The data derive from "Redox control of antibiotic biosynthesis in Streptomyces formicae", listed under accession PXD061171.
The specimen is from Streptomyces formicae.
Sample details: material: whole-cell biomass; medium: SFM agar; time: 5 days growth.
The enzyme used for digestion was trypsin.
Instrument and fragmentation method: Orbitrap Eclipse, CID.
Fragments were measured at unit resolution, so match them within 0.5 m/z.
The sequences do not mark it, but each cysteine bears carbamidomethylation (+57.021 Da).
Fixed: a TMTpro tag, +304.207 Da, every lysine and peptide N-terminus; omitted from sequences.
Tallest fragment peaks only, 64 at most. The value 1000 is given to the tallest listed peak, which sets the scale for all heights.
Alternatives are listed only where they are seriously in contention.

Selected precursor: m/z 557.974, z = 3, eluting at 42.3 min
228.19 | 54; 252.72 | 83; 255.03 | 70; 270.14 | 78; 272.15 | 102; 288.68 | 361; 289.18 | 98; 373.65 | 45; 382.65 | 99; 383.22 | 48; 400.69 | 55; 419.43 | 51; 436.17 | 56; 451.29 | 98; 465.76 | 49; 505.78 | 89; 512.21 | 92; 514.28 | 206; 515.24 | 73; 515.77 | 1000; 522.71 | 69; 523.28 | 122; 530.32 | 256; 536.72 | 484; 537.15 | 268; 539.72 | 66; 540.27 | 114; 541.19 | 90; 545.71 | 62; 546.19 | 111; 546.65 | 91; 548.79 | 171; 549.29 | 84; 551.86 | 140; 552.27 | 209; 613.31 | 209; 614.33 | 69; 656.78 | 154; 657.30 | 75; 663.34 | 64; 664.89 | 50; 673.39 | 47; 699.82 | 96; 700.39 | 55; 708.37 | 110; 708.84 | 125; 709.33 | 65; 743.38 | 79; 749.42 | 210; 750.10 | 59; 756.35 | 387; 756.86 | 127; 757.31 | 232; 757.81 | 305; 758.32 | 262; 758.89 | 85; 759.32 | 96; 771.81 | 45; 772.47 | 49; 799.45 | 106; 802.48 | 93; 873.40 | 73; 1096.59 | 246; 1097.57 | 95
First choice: RDPSLGEGPVGQR, very strong
Molecular formula: C64[13C]7H119N21[15N]2O23 | Explained intensity: 26% | Backbone bonds with an ion: 7 of 12 | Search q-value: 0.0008 | Protein match: Purple acid phosphatase (KY5_7329, A0A291QLD8) | Protein's organism: Streptomyces formicae | Observed mass: 1670.900 Da | Residues the ladder does not order: R1-D2, S4-L5, G8-V10, G11-Q12
Peak identities:
b2²⁺ 288.68
b6²⁺ 465.76
b7²⁺ 530.32
y11²⁺ 548.79
precursor-H2O³⁺ 552.27
y6 613.31
y6 isotope 614.33
b10²⁺ 656.78
b3 673.39
b4-NH3 743.38
b12²⁺ 749.42
y8 799.45
b5 873.40
y11 1096.59
y11 isotope 1097.57